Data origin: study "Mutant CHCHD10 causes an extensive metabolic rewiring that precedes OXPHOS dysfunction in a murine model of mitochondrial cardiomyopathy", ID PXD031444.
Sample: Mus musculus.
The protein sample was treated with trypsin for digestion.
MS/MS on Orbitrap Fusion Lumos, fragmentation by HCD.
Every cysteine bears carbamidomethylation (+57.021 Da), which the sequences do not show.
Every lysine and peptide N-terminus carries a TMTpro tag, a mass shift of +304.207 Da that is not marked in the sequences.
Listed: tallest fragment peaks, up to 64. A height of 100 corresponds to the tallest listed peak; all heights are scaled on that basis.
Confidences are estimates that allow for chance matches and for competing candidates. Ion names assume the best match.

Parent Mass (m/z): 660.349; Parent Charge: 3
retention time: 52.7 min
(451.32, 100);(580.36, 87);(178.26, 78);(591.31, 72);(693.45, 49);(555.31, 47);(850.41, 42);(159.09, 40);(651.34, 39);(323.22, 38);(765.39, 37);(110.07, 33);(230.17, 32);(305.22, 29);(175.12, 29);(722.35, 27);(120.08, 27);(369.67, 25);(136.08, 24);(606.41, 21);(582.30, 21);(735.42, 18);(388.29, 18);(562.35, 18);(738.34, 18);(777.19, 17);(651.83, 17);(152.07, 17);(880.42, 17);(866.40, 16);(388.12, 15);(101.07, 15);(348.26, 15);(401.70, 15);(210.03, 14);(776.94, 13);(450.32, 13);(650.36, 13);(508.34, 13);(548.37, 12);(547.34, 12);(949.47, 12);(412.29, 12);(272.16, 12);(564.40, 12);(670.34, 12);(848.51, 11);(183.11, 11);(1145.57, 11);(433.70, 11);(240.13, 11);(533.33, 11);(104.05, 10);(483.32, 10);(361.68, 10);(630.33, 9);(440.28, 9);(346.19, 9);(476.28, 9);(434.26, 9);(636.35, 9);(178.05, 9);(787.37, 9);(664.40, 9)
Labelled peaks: 451.32 y1 | 580.36 y2 | 693.45 y3 | 476.28 b2 | 591.31 b3 | 738.34 b4 | 866.40 b5 | 562.35 y2-H2O | 101.07 Q immonium | 104.05 M immonium | 136.08 Y immonium | 305.22 cleaved tag
Putative peptide: GNDM[Oxidation]QVGTYIEK [90%]
PTMs: oxidation on M4
Formula: C73[13C]14H141N17[15N]4O28S
Calculated monoisotopic mass: 1978.0327 Da
Matched intensity: 31%
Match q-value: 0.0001
Protein: NADH-ubiquinone oxidoreductase 75 kDa subunit, mitochondrial (Ndufs1, Q91VD9)
Taxon: Mus musculus
Order not shown by the fragments: G1-N2, V6-Y9